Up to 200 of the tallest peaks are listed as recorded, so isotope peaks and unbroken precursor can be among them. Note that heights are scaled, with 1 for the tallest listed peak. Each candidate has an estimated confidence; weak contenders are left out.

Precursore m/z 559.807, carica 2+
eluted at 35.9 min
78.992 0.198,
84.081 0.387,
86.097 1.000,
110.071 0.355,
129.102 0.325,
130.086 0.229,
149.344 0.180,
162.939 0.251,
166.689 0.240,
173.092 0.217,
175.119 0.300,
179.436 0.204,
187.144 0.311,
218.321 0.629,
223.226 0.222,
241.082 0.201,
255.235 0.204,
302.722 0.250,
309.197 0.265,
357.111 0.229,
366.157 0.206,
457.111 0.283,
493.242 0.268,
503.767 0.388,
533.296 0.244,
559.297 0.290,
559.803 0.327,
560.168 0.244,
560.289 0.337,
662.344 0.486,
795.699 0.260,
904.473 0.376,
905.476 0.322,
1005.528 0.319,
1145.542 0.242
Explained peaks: 84.081 [imm K-NH3]; 86.097 [imm L/I]; 175.119 [y1]; 187.144 [a2]; 533.296 [y4]; 559.803 [p 2+]; 662.344 [y5]; 904.473 [y7]; 905.476 [y7 iso1]; 1005.528 [y8]
Match: ITELETEKR
Estimated confidence: 99%
Modified residues: none
Intensity explained: 38%
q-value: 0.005
Source protein: Axonemal dynein light intermediate polypeptide 1 (Dnali1, Q8BVN8)
Taxon: Mus musculus
Precursor neutral mass: 1117.599 Da
Residues the ladder does not order: E3-L4, T6-K8

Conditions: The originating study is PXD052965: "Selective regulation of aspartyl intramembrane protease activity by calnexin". The sample material stems from Mus musculus. Recorded for this sample: material: testis; treatment: immunoprecipitation with anti-SPPL2c beads; extract: 0.5% DDM lysate, on-bead tryptic digest. The peptides come from proteins digested with trypsin. Instrument: Q Exactive HF.